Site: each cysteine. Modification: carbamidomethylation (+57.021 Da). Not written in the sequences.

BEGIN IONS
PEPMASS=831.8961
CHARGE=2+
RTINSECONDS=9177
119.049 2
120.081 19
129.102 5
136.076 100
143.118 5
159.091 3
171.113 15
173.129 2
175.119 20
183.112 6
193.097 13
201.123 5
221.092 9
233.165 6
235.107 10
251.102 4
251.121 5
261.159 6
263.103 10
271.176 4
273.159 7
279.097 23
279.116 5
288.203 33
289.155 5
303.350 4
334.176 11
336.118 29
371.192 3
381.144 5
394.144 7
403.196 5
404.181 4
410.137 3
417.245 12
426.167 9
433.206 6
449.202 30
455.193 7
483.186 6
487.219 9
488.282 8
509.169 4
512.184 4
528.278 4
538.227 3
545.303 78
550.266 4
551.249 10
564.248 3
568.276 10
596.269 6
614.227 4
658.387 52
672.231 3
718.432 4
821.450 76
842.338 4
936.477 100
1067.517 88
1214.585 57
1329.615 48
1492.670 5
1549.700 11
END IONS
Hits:
1) IGYDFMDYLGAELR (confidence 0.50)
2) LGYDFMDYLGAELR (confidence 0.50)
Fragment annotation under the best match: F immonium (120.081), Y immonium (136.076), a2 (143.118), b2 (171.113), y1 (175.119), int(GY-CO) (193.097), int(GY) (221.092), int(DF-CO) (235.107), int(YD-CO) (251.102), int(FM-CO) (251.121), int(DF) (263.103), y2-NH3 (271.176), int(YD) (279.097), int(FM) (279.116), y2 (288.203), b3 (334.176), int(GYD) (336.118), int(LGAE) (371.192), int(DFM) (394.144), int(MDY) (410.137), y3 (417.245), int(YDF) (426.167), b4 (449.202), int(GYDF) (483.186), y4 (488.282), int(DFMD) (509.169), y5-NH3 (528.278), y5 (545.303), a5 (568.276), b5 (596.269), y6 (658.387), y7 (821.450), b7 (842.338), y8 (936.477), y9 (1067.517), y10 (1214.585), y11 (1329.615), y12 (1492.670), y13 (1549.700)

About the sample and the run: Sample conditions: organism: microbial mat metagenome (Epsilon- and Gammaproteobacteria); material: filamentous microbial biofilm; setting: shallow-water marine gas vent, about 3 m depth; extract: total protein, Laemmli buffer and urea, in-gel trypsin digest; method: label-free nanoLC-MS/MS, C18, Q Exactive HF, data-dependent acquisition. Peptides were generated by digestion with trypsin.